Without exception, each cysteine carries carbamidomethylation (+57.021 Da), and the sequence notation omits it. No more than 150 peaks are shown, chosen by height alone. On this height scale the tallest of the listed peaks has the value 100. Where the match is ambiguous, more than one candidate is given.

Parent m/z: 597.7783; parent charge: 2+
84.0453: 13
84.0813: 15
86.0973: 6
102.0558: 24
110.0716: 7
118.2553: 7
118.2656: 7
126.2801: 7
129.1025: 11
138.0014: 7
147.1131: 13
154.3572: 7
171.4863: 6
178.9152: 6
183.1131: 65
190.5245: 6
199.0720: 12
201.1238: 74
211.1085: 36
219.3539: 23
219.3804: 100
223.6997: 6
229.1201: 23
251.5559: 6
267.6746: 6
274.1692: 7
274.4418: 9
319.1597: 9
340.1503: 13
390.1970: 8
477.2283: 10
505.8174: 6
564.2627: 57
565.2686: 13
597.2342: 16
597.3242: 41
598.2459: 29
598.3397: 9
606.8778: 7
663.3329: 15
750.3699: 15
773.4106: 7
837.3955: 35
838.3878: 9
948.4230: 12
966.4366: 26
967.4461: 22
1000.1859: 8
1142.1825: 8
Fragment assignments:
ion	m/z
y1	147.11
y3	319.16
y4	390.20
y5	477.23
y6	564.26
y7	663.33
y8	750.37
y9	837.40
y10	966.44
b2	229.12
y1-H2O	129.10
y10-H2O	948.42
b2-H2O	211.11
b3-H2O	340.15
a1	102.06
a2	201.12
immonium E-H2O	84.05
immonium K-NH3	84.08
y6+i	565.27
y10+i	967.45
Peptide candidates:
1. EVESSVSSAGDK | 99%
Mods: none
Chemical formula: C47H79N13O23
Precursor error: +0.7 ppm
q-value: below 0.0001
Protein: Proline dehydrogenase 1, mitochondrial (slgA, Q04499)
Protein positions: 222-233
Species: Drosophila melanogaster
Precursor neutral mass: 1193.542 Da
Residues whose order the peaks leave open: E1-V2, G10-D11

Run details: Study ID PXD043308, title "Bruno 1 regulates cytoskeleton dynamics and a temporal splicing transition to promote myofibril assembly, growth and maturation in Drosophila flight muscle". Species: Drosophila melanogaster. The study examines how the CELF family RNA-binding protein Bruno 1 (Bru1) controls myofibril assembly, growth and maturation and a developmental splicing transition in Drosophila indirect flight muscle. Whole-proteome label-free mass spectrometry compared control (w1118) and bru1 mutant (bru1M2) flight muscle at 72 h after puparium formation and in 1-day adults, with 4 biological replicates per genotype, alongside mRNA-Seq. The sample: material: flight muscle. Protease: trypsin. The peptide ions were fragmented by HCD; the mass spectrometer was Q Exactive HF.